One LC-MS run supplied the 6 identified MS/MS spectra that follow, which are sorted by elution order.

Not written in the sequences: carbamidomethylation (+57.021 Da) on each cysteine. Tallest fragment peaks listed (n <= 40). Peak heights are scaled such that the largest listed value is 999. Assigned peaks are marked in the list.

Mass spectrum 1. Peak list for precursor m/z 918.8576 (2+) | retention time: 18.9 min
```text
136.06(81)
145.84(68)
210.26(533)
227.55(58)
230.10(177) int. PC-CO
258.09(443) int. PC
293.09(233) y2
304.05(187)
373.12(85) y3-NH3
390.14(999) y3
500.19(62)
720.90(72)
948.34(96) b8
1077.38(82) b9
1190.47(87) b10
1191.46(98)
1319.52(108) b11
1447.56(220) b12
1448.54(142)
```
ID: KEEDDTDDEIEQPCN - probable
PTMs: only the fixed ones | Formula: C71H109N19O36S | Precursor mass error: +0.2 ppm | Protein match: Uncharacterized protein (TGRH88_028220, A0A7J6K6R7)

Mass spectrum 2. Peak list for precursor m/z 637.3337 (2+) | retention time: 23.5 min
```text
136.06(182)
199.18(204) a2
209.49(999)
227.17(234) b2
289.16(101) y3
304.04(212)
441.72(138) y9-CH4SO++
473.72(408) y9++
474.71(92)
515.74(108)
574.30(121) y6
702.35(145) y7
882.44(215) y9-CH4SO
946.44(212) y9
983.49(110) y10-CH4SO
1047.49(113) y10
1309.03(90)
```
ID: ILTPM[+15.9949]QGVEGGR - probable
PTMs: oxidation on M5 | Formula: C53H92N16O18S | Precursor mass error: +2.5 ppm | Protein match: CCT-beta (TGME49_243710, A0A125YLE3)

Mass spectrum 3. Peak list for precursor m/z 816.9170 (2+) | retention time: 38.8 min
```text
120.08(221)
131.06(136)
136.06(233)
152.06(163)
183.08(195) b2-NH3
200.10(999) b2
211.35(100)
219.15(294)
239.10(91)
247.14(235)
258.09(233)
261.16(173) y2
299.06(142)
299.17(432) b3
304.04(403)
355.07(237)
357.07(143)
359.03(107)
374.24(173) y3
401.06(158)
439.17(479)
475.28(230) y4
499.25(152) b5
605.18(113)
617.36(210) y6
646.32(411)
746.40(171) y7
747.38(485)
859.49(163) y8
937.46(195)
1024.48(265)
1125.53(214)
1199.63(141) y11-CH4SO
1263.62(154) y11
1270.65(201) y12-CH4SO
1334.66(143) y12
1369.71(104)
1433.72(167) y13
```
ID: AQVAEQM[+15.9949]LEAATLNK - confident
PTMs: oxidation on M7 | Formula: C68H117N19O25S | Precursor mass error: +0.4 ppm | Protein match: Uncharacterized protein (TGME49_244250, S8F736)

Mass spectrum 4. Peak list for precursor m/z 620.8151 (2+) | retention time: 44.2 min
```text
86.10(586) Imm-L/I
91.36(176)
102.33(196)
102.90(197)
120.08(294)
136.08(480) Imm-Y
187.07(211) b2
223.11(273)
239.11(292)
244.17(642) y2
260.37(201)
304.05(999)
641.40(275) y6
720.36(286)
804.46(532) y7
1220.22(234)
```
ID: GESYYNAVLPK - probable
PTMs: none | Formula: C57H85N13O18 | Precursor mass error: +1.7 ppm | Protein match: arginine--tRNA ligase (TGME49_210840, A0A125YIM5)

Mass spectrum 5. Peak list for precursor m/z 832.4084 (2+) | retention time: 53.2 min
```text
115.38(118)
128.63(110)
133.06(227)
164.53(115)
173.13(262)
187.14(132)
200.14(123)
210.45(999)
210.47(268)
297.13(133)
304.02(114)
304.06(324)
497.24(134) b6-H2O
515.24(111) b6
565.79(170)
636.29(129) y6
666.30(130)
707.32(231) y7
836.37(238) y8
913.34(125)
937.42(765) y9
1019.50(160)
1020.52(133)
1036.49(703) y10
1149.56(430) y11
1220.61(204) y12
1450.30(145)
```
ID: GELGSALVTEATSSEGR - probable
PTMs: none | Formula: C67H114N20O29 | Precursor mass error: -2.3 ppm | Protein match: Uncharacterized protein (TGME49_202890, S8GNN9)

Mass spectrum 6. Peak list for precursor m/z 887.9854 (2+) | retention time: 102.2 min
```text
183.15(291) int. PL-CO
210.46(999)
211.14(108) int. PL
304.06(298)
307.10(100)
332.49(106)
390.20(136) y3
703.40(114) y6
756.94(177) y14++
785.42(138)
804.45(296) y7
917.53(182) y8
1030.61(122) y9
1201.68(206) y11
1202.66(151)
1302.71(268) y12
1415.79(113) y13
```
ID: FDPLTGNLLTTLVENK - confident
PTMs: none | Formula: C80H131N19O26 | Precursor mass error: +2.8 ppm | Protein match: ATP synthase F1, delta subunit protein (TGME49_284540, A0A125YKG0)

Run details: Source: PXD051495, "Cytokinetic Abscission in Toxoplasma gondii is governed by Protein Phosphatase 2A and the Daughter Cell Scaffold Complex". Sample organism: Toxoplasma gondii. Proteins were cut into peptides with trypsin. Instrument of acquisition: Q Exactive HF.